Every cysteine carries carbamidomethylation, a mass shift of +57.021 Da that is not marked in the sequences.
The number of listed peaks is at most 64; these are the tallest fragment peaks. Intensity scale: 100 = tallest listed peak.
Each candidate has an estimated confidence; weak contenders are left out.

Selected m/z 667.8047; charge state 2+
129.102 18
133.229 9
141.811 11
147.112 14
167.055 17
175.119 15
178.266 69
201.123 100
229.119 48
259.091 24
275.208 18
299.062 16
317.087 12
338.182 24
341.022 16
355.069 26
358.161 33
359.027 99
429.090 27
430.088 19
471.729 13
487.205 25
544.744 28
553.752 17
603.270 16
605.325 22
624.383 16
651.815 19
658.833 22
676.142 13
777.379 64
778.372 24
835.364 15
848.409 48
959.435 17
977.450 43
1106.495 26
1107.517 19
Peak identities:
y_1 +K	147.112
y_2 +K	275.208
y_6	605.325
y_8 +GD	777.379
y_9 +A	848.409
y_10 +E	977.450
y_11 +E	1106.495
y_11²⁺	553.752
b_2 +DL	229.119
b_3 +E	358.161
b_4 +E	487.205
y_1-H2O	129.102
y_10-H2O	959.435
y_11-H2O²⁺	544.744
a_2	201.123
int EE	259.091
Match: DLEEAGDSGADKK
Reliability: 0.99
Next best: none close
Molecular formula: C53H87N15O25
Calculated mass: 1333.5998 Da
Error: -3.7 ppm
Bonds covered: 7 of 12
Measured neutral mass: 1333.595 Da
Order not shown by the fragments: D1-L2, G6-D7, S8-D11

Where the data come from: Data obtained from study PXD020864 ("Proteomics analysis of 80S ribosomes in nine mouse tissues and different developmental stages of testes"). Sample origin: Mus musculus. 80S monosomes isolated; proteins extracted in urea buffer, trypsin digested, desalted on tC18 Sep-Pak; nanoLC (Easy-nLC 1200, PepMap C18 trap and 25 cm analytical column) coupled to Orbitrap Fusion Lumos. Conditions of this sample: material: testis; time: adult; extract: 80S ribosome (monosome) proteins. Digestion enzyme: trypsin. The fragmentation method was HCD, and the measurements were made on Orbitrap Fusion Lumos.